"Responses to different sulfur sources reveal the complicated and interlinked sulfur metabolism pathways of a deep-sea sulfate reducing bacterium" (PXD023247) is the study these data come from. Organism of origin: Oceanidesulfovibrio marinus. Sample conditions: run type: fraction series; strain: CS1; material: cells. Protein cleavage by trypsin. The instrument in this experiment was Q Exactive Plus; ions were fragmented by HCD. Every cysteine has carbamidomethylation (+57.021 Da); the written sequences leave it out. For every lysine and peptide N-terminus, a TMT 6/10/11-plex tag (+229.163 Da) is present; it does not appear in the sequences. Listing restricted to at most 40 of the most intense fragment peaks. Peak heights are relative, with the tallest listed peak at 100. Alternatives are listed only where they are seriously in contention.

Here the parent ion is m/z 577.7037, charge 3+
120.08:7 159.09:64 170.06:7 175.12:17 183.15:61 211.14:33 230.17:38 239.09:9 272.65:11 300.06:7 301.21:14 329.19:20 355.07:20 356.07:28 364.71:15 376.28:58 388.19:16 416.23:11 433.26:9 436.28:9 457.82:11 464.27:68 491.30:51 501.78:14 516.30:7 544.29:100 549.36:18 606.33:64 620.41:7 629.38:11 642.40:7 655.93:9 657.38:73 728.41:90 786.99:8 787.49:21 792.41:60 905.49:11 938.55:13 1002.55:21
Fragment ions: 175.12 -> y1+, 457.82 -> b4++, 620.41 -> b7++, 655.93 -> b8++, 120.08 -> immonium F, 230.17 -> cleaved tag
Leading candidate: TILKPVEAFVR
Posterior probability: 90%
Other contenders: n/a
Formula: C76[13C]8H141N17[15N]2O19
Precursor mass error: +1.9 ppm
Bonds covered: 4 of 10
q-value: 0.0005
Taxon: Oceanidesulfovibrio marinus
Precursor neutral mass: 1730.089 Da
Another precursor seems to contribute: DAQLAPLWDDK [z=3] - 376.28 -> y1+, 416.23 -> b2+, 491.30 -> y2+, 544.29 -> b3+, 606.33 -> y3+, 657.38 -> b4+, 728.41 -> b5+, 792.41 -> y4+, 905.49 -> y5+, 938.55 -> b7+, 1002.55 -> y6+